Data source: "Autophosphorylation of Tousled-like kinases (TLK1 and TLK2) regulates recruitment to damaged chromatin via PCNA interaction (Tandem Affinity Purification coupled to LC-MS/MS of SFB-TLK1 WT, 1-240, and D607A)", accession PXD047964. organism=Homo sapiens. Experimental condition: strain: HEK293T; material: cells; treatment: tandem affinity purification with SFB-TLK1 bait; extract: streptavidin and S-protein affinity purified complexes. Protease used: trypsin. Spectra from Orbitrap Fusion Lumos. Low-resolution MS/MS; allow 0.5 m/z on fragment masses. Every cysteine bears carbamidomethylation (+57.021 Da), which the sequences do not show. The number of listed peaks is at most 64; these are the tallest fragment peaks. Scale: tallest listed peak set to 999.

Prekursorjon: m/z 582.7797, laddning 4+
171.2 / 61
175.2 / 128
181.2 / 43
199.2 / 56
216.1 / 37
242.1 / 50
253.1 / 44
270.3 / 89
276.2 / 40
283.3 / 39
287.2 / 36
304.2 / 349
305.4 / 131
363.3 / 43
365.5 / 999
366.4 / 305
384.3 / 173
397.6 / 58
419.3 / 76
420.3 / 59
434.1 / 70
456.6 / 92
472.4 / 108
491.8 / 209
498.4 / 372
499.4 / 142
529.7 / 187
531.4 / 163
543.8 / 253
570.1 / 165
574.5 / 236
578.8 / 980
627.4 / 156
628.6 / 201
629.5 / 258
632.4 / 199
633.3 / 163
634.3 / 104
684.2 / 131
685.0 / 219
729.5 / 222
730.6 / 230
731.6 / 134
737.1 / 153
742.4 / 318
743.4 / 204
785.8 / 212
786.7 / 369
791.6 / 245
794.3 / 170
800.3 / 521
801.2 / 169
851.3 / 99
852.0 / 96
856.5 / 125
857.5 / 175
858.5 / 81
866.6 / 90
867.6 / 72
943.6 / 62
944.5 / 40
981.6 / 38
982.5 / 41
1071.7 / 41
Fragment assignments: 175.2 -> y1; 304.2 -> y2; 419.3 -> y3; 633.3 -> y5; 730.6 -> y6; 982.5 -> y8; 629.5 -> y10++; 737.1 -> y12++; 794.3 -> y13++; 529.7 -> y13+++; 270.3 -> b2; 384.3 -> b3; 498.4 -> b4; 627.4 -> b5; 742.4 -> b6; 856.5 -> b7; 943.6 -> b8; 472.4 -> b8++; 1071.7 -> b9; 800.3 -> b13++; 287.2 -> y2-NH3; 491.8 -> y8++ or y12+++; 499.4 -> b4 M+1; 944.5 -> b8 M+1
ID: RINNEDNSQFKDHPTLN(+0.98)ER, 90%
Modifications: deamidation on N17 | Chemical formula: C96H150N32O36 | Precursor mass error: +0.3 ppm | Share of listed intensity explained: 37% | Source protein: Serine/threonine-protein kinase tousled-like 1 (TLK1, Q9UKI8) | Observed mass: 2327.090 Da | Order not fixed by the main ion series: R1-I2, F10-K11, D12-H13, T15-L16